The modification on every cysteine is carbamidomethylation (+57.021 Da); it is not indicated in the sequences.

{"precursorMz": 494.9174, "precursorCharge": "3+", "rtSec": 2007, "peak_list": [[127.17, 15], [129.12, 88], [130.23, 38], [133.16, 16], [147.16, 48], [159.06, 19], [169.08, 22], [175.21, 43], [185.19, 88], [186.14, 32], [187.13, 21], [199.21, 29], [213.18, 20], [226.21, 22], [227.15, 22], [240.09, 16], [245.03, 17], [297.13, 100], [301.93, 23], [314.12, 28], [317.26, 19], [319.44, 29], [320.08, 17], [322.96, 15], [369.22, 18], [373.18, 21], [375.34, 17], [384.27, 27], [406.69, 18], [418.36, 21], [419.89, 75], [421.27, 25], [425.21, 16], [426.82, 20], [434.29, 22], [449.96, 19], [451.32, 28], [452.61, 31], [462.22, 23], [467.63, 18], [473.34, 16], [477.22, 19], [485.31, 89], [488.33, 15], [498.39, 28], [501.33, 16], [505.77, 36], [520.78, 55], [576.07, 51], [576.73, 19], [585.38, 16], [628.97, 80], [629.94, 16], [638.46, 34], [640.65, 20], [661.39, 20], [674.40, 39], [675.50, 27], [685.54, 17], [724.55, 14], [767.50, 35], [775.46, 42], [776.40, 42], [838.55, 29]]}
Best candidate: EGQQAMAEHLAAVK
Reliability: 99%
Other candidates: none in contention
Mods: none; Molecular formula: C62H103N19O21S; Cleavages seen: 8 of 13; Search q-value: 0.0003; Protein match: Uncharacterized protein (BK022_20080, A0A1S1P2M0); Protein positions: 24-37; Protein's organism: Methylorubrum extorquens; Measured neutral mass: 1481.730 Da; Order not shown by the fragments: E1-Q4, L10-A11, A12-V13
Explained peaks:
ion	m/z
y1-H2O+	129.12
y1+	147.16
a2+ or y3++	159.06
b2-H2O+	169.08
b3-H2O+	297.13
y3+	317.26
y7++	384.27
y8++	419.89
b4-H2O+	425.21
y9++	485.31
y5+	501.33
y10++	520.78
y6+	638.46
y7+	767.50
y8+	838.55

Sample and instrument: organism=Methylorubrum extorquens PA1. Experimental condition: strain: PA1; material: bacterial cells. The proteins had been digested by trypsin. The mass spectrometer used was Orbitrap Fusion, with HCD as the fragmentation method. Fragment tolerance: 0.5 m/z.